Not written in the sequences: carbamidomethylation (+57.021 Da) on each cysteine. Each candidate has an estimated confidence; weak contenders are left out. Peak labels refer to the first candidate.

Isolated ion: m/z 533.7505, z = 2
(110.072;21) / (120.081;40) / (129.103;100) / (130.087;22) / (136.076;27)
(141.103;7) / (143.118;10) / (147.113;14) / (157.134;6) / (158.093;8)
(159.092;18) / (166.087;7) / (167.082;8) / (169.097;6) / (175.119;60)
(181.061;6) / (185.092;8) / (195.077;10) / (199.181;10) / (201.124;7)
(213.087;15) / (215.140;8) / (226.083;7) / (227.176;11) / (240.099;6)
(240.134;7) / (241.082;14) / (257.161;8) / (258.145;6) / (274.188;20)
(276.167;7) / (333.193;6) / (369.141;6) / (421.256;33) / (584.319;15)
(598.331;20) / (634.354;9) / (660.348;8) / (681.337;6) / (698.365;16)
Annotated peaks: [(175.119, "y1+ +R"), (274.188, "y2+ +V"), (421.256, "y3+ +F"), (584.319, "y4+ +Y"), (698.365, "y5+ +N"), (241.082, "b2+ +[Gln->pyro-Glu]-QE"), (369.141, "b3+ +Q"), (158.093, "y1-NH3+"), (257.161, "y2-NH3+"), (681.337, "y5-NH3+"), (213.087, "a2+"), (120.081, "imm F"), (136.076, "imm Y")]
Best match: [Gln->pyro-Glu]-QEQNYFVR (prob. 90%)
Modified residues: cyclisation to pyroglutamate on the N-terminus; Formula: C48H67N13O15; Mass error: -1.4 ppm; Explained intensity: 43%; Backbone bonds with an ion: 6 of 7; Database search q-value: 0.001; Taxon: Mus musculus; Precursor neutral mass: 1065.486 Da

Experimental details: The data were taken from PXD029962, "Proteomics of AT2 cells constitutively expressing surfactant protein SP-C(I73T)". organism=Mus musculus. Proteolysis was carried out with trypsin. MS2 spectra: HCD, acquired on Q Exactive HF.